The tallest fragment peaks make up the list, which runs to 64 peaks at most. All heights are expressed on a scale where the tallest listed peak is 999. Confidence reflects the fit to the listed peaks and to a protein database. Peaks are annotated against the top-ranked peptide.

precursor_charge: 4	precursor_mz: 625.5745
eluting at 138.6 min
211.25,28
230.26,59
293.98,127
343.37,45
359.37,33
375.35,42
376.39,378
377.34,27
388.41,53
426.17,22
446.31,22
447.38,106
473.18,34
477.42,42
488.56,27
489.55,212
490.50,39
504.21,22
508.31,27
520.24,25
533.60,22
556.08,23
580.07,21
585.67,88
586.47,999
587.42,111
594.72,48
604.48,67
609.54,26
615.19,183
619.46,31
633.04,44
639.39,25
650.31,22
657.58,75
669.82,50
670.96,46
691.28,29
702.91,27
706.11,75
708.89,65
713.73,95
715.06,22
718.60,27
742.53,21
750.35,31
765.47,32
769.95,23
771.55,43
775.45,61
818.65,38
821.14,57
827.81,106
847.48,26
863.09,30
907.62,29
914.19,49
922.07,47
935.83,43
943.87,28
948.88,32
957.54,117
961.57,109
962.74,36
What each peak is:
m/z 376.39: y1+
m/z 489.55: y2+
m/z 586.47: y3+
m/z 293.98: y3++
m/z 657.58: y4+
m/z 771.55: y5+
m/z 713.73: y11++
m/z 769.95: y12++
m/z 827.81: y13++
m/z 863.09: y14++
m/z 343.37: b1+
m/z 604.48: b3+
m/z 718.60: b4+
m/z 775.45: b5+
m/z 961.57: b7+
m/z 922.07: b15++
m/z 957.54: b16++
m/z 359.37: y1-NH3+
m/z 377.34: y1+ isotope
m/z 962.74: b7+ isotope
Proposed peptide: (+229.16)-IFNNGADLSGITEENAPLK(+229.16) with a calcium ion in place of two protons (+37.947 Da); the site is not settled
Probability correct: 90%
Neutral mass: 2498.269 Da

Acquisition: The sample comes from Mus musculus. Sample conditions: strain: Diversity Outbred; material: heart; mixed in run: 10 mice of ages 6, 12 and 18 months, both sexes. The sample was digested using trypsin. Tandem mass spectra were obtained on Orbitrap Fusion by means of CID fragmentation. Fragment tolerance: 0.5 m/z.